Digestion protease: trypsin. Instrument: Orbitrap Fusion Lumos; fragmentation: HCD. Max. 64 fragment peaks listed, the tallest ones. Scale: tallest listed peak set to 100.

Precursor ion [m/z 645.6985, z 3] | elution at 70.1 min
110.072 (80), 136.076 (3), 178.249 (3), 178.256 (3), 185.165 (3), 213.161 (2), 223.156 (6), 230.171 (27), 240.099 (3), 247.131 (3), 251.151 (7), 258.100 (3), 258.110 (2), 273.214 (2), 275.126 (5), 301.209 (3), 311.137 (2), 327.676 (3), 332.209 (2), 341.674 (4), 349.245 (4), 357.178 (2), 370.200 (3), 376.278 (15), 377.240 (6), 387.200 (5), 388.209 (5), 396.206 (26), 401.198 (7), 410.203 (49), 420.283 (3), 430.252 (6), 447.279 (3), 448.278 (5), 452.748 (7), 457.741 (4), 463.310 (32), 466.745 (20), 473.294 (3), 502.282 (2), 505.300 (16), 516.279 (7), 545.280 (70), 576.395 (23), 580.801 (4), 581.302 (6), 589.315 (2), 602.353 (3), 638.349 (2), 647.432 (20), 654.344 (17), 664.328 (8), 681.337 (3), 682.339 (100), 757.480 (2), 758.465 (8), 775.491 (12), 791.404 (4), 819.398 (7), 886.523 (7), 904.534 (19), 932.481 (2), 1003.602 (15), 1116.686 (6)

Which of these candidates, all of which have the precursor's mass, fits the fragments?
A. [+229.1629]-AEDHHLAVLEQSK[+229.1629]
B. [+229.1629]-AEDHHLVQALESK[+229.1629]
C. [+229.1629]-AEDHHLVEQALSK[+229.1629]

Answer: C

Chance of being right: 0.99
Ion assignments: imm(H) (110.072), internal LV-28 (185.165), internal LV (213.161), y2-18(2+) (223.156), tag ion (230.171), internal EQ-18 (240.099), internal HH-28 (247.131), internal HL (251.151), internal EQ (258.110), a1 (273.214), internal HH (275.126), b1 (301.209), b4(2+) (341.674), internal VEQ (357.178), y1 (376.278), internal HHL (388.209), b5-18(2+) (401.198), b5(2+) (410.203), b2 (430.252), b6-18(2+) (457.741), y2 (463.310), b6(2+) (466.745), b7(2+) (516.279), b3 (545.280), y3 (576.395), b8(2+) (580.801), y4 (647.432), a4 (654.344), b4-18 (664.328), b4 (682.339), y5-18 (757.480), y5-17 (758.465), y5 (775.491), a5 (791.404), b5 (819.398), y6-18 (886.523), y6 (904.534), b6 (932.481), y7 (1003.602), y8 (1116.686)